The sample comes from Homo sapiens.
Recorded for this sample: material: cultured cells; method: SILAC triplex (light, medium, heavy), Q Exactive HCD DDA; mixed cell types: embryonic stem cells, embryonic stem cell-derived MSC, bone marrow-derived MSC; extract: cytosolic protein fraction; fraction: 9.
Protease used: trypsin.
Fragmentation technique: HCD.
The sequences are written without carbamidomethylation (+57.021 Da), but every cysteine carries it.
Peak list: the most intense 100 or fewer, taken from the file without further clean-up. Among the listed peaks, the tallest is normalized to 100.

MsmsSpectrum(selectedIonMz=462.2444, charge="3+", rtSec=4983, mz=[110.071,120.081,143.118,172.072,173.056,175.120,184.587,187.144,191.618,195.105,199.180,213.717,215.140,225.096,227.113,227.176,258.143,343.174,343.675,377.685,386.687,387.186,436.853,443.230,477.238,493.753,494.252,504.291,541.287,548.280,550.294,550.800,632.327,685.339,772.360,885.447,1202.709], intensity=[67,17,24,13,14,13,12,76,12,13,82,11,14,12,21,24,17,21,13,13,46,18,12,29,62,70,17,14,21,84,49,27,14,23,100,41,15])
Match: N(+0.98)GILTISHATSNR (confident)
Molecular formula: C57H97N19O21; Precursor error: +0.5 ppm; Backbone bonds with an ion: 9 of 12; Protein match: Arf-GAP with SH3 domain, ANK repeat and PH domain-containing protein 1 (ASAP1, Q9ULH1)
Fragment annotation: imm H at 110.071, b2 at 173.056, y1 at 175.120, LT-CO internal at 187.144, IL-CO internal at 199.180, LT internal at 215.140, SH internal at 225.096, IL internal at 227.176, a3 at 258.143, y6(2+) at 343.174, y6(2+) isotope at 343.675, y7-H2O(2+) at 377.685, y7(2+) at 386.687, y7(2+) isotope at 387.186, y8(2+) at 443.230, y4 at 477.238, y9(2+) at 493.753, y9(2+) isotope at 494.252, y10-H2O(2+) at 541.287, y5 at 548.280, y10(2+) at 550.294, y10(2+) isotope at 550.800, y6 at 685.339, y7 at 772.360, y8 at 885.447